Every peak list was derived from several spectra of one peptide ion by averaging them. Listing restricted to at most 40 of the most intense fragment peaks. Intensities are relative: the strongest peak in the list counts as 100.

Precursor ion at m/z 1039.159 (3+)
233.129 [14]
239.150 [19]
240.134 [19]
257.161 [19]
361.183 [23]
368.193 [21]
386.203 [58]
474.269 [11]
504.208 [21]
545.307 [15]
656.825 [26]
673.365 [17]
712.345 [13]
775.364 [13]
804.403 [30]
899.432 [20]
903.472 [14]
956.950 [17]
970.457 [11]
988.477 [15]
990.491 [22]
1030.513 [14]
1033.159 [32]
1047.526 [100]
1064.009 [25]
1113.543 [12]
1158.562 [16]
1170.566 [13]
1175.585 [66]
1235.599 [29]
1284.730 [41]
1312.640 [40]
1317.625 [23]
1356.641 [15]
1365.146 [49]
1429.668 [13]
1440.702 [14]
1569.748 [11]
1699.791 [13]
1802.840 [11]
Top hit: KQEPYEN(+0.98)VTLDVEEQHQGSVMQALGER
Posterior probability: 99%
Mods: deamidation on N7
Elemental formula: C131H207N37O49S
Theoretical neutral mass: 3114.4564 Da
Share of listed intensity explained: 73%
Bonds covered: 18 of 26
Protein match: Large ribosomal subunit assembly factor BipA (bipA, P0DTT0)
Order not fixed by the main ion series: K1-Q2, P4-E6, T9-L10, V12-E13, G18-S19, G25-R27
Annotation: 233.129 -> b4-H2O++, 239.150 -> b2-H2O, 240.134 -> b2-NH3, 257.161 -> b2, 361.183 -> y3, 368.193 -> b3-H2O, 386.203 -> b3, 474.269 -> y4, 545.307 -> y5, 656.825 -> y12++, 673.365 -> y6, 712.345 -> y13-NH3++, 775.364 -> b6, 804.403 -> y7, 899.432 -> y16++, 903.472 -> y8, 956.950 -> y17++, 1030.513 -> y10-NH3, 1033.159 -> precursor-H2O+++, 1047.526 -> y10, 1064.009 -> y19++, 1113.543 -> y20++, 1158.562 -> y11-NH3, 1175.585 -> y11, 1312.640 -> y12, 1356.641 -> y24-H2O++, 1440.702 -> y13, 1569.748 -> y14

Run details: In terms of species, the sample is from Escherichia coli. The spectra were recorded with HCD fragmentation.